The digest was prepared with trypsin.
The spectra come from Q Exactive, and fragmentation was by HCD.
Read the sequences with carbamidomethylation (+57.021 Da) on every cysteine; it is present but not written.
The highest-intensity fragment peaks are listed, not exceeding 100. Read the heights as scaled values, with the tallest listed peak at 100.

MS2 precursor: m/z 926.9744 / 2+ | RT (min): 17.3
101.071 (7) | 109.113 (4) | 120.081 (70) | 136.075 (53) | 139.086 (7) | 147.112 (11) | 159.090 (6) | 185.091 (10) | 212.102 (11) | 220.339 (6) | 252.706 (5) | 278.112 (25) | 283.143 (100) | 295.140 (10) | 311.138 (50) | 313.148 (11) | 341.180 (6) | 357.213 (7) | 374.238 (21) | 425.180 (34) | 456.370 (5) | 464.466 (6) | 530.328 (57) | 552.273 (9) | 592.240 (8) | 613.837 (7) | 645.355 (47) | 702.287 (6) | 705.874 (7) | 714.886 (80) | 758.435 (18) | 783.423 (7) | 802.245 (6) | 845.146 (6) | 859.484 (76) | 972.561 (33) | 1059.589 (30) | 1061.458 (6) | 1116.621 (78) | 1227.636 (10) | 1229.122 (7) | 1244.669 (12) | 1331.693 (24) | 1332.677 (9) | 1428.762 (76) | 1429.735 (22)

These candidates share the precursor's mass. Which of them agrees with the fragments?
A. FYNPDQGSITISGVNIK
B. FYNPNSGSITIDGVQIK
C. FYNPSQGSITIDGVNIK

C: FYNPSQGSITIDGVNIK. Matches (b and y ions) = 8 for A, 6 for B and 15 for C.

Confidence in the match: near certain, 99%
Fragment annotation: 101.07 imm(Q), 120.08 imm(F), 136.08 imm(Y), 147.11 y1, 185.09 int(PS), 212.10 int(NP), 278.11 int(YN), 283.14 a2, 295.14 int(PSQ-18), 311.14 b2, 313.15 int(PSQ), 357.21 y3-17, 374.24 y3, 425.18 b3, 530.33 y5, 592.24 b5-17, 613.84 y12-18^2+, 645.36 y6, 705.87 y14-18^2+, 714.89 y14^2+, 758.44 y7, 859.48 y8, 972.56 y9, 1059.59 y10, 1116.62 y11, 1227.64 y12-17, 1244.67 y12, 1331.69 y13, 1428.76 y14